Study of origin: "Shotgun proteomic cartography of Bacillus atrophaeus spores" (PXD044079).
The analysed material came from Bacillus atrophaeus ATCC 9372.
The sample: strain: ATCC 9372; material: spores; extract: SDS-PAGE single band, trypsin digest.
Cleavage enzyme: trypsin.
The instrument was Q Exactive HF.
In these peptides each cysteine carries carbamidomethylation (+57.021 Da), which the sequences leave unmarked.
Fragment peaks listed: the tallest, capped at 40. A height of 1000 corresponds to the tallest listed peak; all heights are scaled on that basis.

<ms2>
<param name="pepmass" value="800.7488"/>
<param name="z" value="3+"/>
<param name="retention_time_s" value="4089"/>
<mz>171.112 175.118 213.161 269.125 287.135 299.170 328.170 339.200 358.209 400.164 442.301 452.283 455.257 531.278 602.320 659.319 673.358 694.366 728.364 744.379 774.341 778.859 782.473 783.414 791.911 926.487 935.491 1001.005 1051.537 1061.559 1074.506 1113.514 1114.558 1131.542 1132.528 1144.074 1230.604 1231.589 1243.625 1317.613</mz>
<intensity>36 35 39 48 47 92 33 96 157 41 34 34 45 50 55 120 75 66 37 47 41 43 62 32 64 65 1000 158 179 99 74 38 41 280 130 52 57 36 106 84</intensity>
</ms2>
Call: IGQTMPTSLRETGQGGLAATPTGR
ID confidence: 0.90
Next best: n/a
Modified residues: none | Formula: C99H170N32O35S | Bonds covered: 8 of 23 | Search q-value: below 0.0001 | Organism: Bacillus atrophaeus | Neutral mass: 2399.225 Da | Stretches of unproven order: M5-L17, T20-G23
Annotated peaks:
m/z 175.12: y1
m/z 531.28: y5
m/z 602.32: y6
m/z 673.36: y7
m/z 1001.01: y20^2
m/z 1051.54: y21^2
m/z 1144.07: y23^2
m/z 171.11: b2
m/z 299.17: b3
m/z 269.13: int. GQT-H2O
m/z 287.14: int. GQT